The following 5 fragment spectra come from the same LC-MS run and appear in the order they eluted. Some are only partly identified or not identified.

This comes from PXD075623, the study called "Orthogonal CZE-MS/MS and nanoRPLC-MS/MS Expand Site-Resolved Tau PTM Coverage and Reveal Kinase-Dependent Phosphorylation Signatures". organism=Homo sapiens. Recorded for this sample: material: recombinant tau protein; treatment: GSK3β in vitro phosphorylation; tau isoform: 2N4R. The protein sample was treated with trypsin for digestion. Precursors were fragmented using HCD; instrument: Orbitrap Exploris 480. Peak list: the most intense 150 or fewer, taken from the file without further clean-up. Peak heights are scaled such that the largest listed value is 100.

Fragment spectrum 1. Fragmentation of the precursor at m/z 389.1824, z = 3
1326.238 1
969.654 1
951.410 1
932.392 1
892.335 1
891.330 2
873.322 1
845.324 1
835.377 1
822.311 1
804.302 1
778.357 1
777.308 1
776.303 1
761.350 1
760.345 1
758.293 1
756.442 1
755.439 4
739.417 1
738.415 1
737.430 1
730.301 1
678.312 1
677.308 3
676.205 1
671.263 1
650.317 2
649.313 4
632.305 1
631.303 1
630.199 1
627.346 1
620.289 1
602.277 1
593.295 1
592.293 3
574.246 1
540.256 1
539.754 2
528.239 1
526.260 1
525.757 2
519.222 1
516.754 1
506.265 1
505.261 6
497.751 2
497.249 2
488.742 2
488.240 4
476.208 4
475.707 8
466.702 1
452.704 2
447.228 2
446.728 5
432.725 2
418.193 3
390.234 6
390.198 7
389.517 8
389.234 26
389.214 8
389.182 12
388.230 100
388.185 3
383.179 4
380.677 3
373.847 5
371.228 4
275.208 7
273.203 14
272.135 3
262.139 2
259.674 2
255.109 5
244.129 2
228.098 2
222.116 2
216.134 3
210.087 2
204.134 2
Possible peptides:
#1 SKDGT(+27.99)GSDDKK, about even
#2 SKDGTGS(+27.99)DDKK, less likely
From protein: Microtubule-associated protein tau (MAPT, P10636)
Fragment ions for the leading candidate:
precursor+++: 389.182
precursor+++ isotope: 389.517
y9++: 475.707
y2: 275.208
y4: 505.261
precursor-H2O+++: 383.179
y6: 649.313
y9++ isotope: 476.208
y4-NH3: 488.240
b2: 216.134
y5: 592.293
y8++: 418.193
y7-H2O++: 380.677
y4-H2O++: 244.129
b9: 891.330
y6 isotope: 650.317
y10++: 539.754
y6-H2O: 631.303
y4 isotope: 506.265
b6: 574.246
y9-H2O++: 466.702
b8: 776.303
y5 isotope: 593.295
y7-H2O: 760.345
y10++ isotope: 540.256
b9 isotope: 892.335
y6-H2O isotope: 632.305
y7: 778.357
y8: 835.377
y7-H2O isotope: 761.350
b8 isotope: 777.308
y9-H2O: 932.392
b8-H2O: 758.293
b9-H2O: 873.322

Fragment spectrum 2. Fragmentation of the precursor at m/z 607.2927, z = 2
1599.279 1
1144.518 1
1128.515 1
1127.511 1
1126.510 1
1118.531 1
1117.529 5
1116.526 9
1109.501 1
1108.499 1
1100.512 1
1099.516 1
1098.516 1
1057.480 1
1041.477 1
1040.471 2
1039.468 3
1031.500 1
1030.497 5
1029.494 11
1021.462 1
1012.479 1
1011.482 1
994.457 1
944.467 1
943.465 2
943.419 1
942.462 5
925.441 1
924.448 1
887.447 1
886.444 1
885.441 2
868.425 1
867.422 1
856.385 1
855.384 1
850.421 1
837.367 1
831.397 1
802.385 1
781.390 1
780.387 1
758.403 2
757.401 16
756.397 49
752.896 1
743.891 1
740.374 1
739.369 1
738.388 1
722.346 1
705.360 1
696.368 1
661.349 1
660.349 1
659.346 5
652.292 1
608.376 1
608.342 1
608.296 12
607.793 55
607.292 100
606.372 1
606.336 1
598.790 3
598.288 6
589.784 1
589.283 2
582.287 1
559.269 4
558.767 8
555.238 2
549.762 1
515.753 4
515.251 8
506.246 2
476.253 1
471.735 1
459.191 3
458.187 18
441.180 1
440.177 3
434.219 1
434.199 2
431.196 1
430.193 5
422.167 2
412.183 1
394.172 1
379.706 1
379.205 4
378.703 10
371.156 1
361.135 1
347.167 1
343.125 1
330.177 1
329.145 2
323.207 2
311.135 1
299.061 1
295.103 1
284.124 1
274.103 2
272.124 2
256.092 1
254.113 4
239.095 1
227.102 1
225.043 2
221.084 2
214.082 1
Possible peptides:
#1 PSSGEPPKSGDR, almost certain
Molecular formula: C49H80N16O20
Precursor mass error: -2.2 ppm
From protein: Microtubule-associated protein tau (MAPT, P10636)
Fragment ions:
precursor++: 607.292
precursor++ isotope: 607.793
y7: 756.397
b5: 458.187
y7 isotope: 757.401
precursor++ 2nd isotope: 608.296
y10: 1029.494
y7++: 378.703
y11: 1116.526
y11++: 558.767
y10++: 515.251
precursor-H2O++: 598.288
y9: 942.462
y6: 659.346
y11 isotope: 1117.529
y10 isotope: 1030.497
a5: 430.193
b3-H2O: 254.113
y11++ isotope: 559.269
y10++ isotope: 515.753
y7++ isotope: 379.205
b11: 1039.468
precursor-H2O++ isotope: 598.790
b5 isotope: 459.191
b5-H2O: 440.177
y4: 434.199
b3: 272.124
y7 2nd isotope: 758.403
y8: 885.441
y9 isotope: 943.465
int SGE: 274.103
b4: 329.145
y10-H2O++: 506.246
b11 isotope: 1040.471
int PPK: 323.207
b6: 555.238
int SSGE: 361.135
y7-H2O: 738.388
int PPKSGD: 582.287
y6 isotope: 660.349
y11-H2O++: 549.762
y11 2nd isotope: 1118.531
y8 isotope: 886.444
y10 2nd isotope: 1031.500
int GEP: 284.124
y7-NH3: 739.369
y3: 347.167
y9++: 471.735
a5 isotope: 431.196
y11-H2O: 1098.516
b4-H2O: 311.135
y7++ 2nd isotope: 379.706
int SGE-H2O: 256.092
y6++: 330.177
y10-H2O: 1011.482
b9: 867.422
y7-NH3 isotope: 740.374
b5-H2O isotope: 441.180
int SGEP: 371.156
y9 2nd isotope: 944.467
int EP: 227.102
y11-H2O isotope: 1099.516
b8: 780.387
y10-H2O isotope: 1012.479
b11-H2O: 1021.462
b11 2nd isotope: 1041.477
b9 isotope: 868.425
b7: 652.292
y6 2nd isotope: 661.349
b10: 924.448
y8 2nd isotope: 887.447
b8 isotope: 781.390
y11-H2O 2nd isotope: 1100.512

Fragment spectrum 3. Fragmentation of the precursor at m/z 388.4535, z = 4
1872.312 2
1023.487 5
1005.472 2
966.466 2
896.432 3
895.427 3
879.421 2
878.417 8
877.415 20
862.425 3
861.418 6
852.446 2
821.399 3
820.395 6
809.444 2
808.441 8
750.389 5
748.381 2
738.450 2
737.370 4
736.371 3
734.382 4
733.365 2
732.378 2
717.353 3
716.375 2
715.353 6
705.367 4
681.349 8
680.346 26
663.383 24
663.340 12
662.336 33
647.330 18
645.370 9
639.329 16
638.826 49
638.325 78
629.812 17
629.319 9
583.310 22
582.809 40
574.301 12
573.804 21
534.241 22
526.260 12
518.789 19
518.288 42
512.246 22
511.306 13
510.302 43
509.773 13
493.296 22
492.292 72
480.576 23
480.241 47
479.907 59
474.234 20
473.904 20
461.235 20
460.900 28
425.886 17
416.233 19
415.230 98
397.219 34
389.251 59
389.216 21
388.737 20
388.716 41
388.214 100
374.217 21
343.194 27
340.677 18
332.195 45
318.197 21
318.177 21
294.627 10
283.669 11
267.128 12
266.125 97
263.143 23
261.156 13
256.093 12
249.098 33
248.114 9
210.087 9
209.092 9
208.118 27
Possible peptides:
#1 IGST(+27.99)ENLKHQPGGGK, more likely than not
#2 (+27.99)-IGSTENLKHQPGGGK, less likely
#3 IGS(+27.99)TENLKHQPGGGK, less likely
From protein: Microtubule-associated protein tau (MAPT, P10636)
Fragment ions for the leading candidate:
y5: 415.230
int HQ: 266.125
y12-H2O++: 638.325
y14+++: 479.907
y12-H2O++ isotope: 638.826
y14+++ isotope: 480.241
y10++: 518.288
y11++: 582.809
y13+++: 460.900
y5++: 208.118
y7: 680.346
y14+++ 2nd isotope: 480.576
y11++ isotope: 583.310
y4: 318.177
y11-H2O++: 573.804
y13+++ isotope: 461.235
y5 isotope: 416.233
y10++ isotope: 518.789
y7++: 340.677
y12++: 647.330
y12-H2O++ 2nd isotope: 639.329
y3: 261.156
y10-NH3++: 509.773
y11-H2O++ isotope: 574.301
y6-NH3: 526.260
int HQ isotope: 267.128
y7 isotope: 681.349
y8: 808.441
y8 isotope: 809.444

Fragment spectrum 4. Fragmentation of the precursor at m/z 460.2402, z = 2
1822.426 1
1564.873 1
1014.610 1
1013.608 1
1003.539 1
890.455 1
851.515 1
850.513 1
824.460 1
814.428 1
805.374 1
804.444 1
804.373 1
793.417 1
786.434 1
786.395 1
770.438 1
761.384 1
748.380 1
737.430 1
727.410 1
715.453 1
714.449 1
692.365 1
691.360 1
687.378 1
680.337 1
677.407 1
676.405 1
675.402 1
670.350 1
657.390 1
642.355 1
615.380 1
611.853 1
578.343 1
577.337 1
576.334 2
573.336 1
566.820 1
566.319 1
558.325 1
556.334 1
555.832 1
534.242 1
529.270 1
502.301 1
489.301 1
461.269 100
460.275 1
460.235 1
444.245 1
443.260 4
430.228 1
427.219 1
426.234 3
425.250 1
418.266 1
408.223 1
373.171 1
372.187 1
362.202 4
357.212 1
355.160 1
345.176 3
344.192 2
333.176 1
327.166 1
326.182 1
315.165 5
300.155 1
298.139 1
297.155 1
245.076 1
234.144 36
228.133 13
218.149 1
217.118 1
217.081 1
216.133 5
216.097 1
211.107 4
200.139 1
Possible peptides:
#1 DEVSASLAK, more likely than not
Fragment ions:
y6: 576.334
y7: 675.402
a2: 217.081
b2: 245.076
y2-H2O: 200.139
y2: 218.149
y7 isotope: 676.405
y6 isotope: 577.337
y5: 489.301
y4: 418.266
y7-H2O: 657.390
y6-H2O: 558.325
y7 2nd isotope: 677.407
y6 2nd isotope: 578.343
y8-H2O: 786.434
y8: 804.444

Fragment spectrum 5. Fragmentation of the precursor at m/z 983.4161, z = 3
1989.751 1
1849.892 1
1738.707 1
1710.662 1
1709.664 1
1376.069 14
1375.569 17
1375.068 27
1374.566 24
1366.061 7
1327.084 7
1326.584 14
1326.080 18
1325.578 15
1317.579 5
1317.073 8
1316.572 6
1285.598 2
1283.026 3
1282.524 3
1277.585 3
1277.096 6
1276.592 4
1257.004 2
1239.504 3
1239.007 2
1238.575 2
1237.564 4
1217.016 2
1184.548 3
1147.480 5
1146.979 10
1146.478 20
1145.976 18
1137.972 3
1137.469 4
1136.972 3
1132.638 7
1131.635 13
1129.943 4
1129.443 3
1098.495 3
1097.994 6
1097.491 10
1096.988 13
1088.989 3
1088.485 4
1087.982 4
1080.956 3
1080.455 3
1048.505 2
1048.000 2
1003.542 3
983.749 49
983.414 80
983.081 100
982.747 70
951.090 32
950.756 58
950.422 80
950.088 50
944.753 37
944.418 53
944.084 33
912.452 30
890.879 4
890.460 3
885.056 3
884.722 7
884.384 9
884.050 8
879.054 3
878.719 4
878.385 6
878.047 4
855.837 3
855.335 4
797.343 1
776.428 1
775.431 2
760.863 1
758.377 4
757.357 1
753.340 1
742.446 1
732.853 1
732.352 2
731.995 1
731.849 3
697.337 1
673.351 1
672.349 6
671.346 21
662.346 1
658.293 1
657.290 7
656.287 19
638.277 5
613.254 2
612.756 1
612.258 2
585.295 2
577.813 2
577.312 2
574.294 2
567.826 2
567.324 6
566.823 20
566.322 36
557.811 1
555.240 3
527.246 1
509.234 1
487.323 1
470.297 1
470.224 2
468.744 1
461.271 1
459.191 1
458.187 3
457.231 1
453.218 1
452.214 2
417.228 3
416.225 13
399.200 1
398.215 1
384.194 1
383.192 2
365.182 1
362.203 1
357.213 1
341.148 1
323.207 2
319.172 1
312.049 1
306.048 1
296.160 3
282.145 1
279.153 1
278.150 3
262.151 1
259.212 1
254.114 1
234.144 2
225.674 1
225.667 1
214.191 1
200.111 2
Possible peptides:
#1 TPPSSGEPPKSGDRS(+79.97)GYSS(+79.97)PGSPGTPGSR at M+2, about even
#2 TPPSSGEPPKSGDRSGY(+79.97)SS(+79.97)PGSPGTPGSR at M+2, about even
#3 TPPSSGEPPKSGDRS(+79.97)GYS(+79.97)SPGSPGTPGSR at M+2, less likely
From protein: Microtubule-associated protein tau (MAPT, P10636)
Fragment ions for the leading candidate:
precursor+++ isotope: 983.081
precursor+++ 2nd isotope: 983.414
precursor-H3PO4+++ isotope: 950.422
precursor+++: 982.747
precursor-H3PO4+++ 2nd isotope: 950.756
precursor-H3PO4+++: 950.088
precursor+++ 3rd isotope: 983.749
precursor-H3PO4+++ 3rd isotope: 951.090
y10: 912.452
y27++ isotope: 1375.068
y27++: 1374.566
y7: 671.346
y22++ isotope: 1146.478
b7: 656.287
y27-H3PO4++ isotope: 1326.080
y22++: 1145.976
y27++ 2nd isotope: 1375.569
y27-H3PO4++: 1325.578
y27++ 3rd isotope: 1376.069
y27-H3PO4++ 2nd isotope: 1326.584
y4: 416.225
y22-H3PO4++: 1096.988
y22++ 2nd isotope: 1146.979
y22-H3PO4++ isotope: 1097.491
b7 isotope: 657.290
y27-H3PO4++ 3rd isotope: 1327.084
y27-NH3++: 1366.061
y22-H3PO4++ 2nd isotope: 1097.994
y7 isotope: 672.349
y22++ 3rd isotope: 1147.480
b7-H2O: 638.277
b17++: 890.879
b22-NH3++: 1129.943
y22-H2O++ isotope: 1137.469
y16++: 855.335
y8: 758.377
b13: 1237.564
y25++: 1282.524
y25++ isotope: 1283.026
b3: 296.160
y16++ isotope: 855.837
y24++ isotope: 1239.504
b3-H2O: 278.150
y22-H3PO4++ 3rd isotope: 1098.495
int PSSGE: 458.187
y4 isotope: 417.228
int PPSSGE: 555.240
y22-H2O++ 2nd isotope: 1137.972
y22-H2O++: 1136.972
b15-H3PO4++: 731.849
b22-H2O++: 1129.443
b4: 383.192
y6: 574.294
b5: 470.224
b5-H2O: 452.214
b15-H3PO4++ isotope: 732.352
y24++: 1239.007
b13 isotope: 1238.575
b25-H2O++: 1257.004
int PPK: 323.207
b25-H3PO4++: 1217.016
y7 2nd isotope: 673.351
b7 2nd isotope: 658.293
b6: 527.246
b6-H2O: 509.234
b15-H3PO4++ 2nd isotope: 732.853
b14++: 697.337
y16 isotope: 1710.662
b8: 753.340
b3-H2O isotope: 279.153
y16: 1709.664
b4-H2O: 365.182
int PPS: 282.145
b5-H2O isotope: 453.218
y4-H2O: 398.215
y2: 262.151
int PSSGE isotope: 459.191
y3: 319.172
y4-NH3: 399.200
b4 isotope: 384.194